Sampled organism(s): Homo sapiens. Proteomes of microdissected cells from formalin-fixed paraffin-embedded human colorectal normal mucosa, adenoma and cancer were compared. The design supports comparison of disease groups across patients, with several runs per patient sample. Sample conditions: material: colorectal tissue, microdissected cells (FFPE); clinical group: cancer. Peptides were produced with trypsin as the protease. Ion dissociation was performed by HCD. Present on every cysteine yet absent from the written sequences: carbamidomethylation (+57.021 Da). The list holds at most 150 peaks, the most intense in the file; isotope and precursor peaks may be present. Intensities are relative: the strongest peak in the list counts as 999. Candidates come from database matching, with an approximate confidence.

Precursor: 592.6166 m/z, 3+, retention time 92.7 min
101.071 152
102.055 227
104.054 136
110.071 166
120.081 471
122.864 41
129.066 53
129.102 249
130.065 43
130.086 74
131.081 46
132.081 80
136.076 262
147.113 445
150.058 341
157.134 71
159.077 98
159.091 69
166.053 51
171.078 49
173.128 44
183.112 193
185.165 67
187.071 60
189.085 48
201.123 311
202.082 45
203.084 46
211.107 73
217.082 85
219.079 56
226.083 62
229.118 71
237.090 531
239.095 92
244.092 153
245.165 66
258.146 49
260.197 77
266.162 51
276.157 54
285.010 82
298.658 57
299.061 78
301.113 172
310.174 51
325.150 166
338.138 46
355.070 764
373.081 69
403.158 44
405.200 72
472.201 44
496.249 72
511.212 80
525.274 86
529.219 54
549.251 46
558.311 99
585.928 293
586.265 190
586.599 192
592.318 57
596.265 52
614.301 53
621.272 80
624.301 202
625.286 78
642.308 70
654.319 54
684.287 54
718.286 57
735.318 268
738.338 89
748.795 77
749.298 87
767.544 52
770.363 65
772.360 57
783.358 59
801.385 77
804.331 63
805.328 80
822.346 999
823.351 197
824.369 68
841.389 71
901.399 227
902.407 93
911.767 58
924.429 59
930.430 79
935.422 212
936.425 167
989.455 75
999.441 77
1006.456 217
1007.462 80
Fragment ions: 101.071 [imm(Q)], 102.055 [a1], 129.102 [y1-H2O], 130.065 [y2-NH3++], 130.086 [y1-NH3], 147.113 [y1], 201.123 [a2], 211.107 [b2-H2O], 229.118 [b2], 258.146 [y2-H2O], 276.157 [y2], 301.113 [int NEG], 325.150 [b3-H2O], 403.158 [y7-NH3++], 405.200 [y3], 472.201 [b4], 511.212 [b5-H2O], 529.219 [b5], 621.272 [y5], 624.301 [y11++], 625.286 [b6-NH3], 642.308 [b6], 718.286 [y6-NH3], 735.318 [y6], 770.363 [b7], 804.331 [y7-H2O], 805.328 [y7-NH3], 822.346 [y7], 823.351 [y7 isotope], 824.369 [b8-NH3], 841.389 [b8], 935.422 [y8], 936.425 [y8 isotope], 989.455 [y9-NH3], 1006.456 [y9], 1007.462 [y9 isotope]
Candidate: EVNEGIQALSNSEEEK
Assignment confidence: 99%
Also possible: none
Chemical formula: C72H118N20O32
Protein's organism: Homo sapiens
Residues whose order the peaks leave open: E1-V2, N3-E4, S12-E13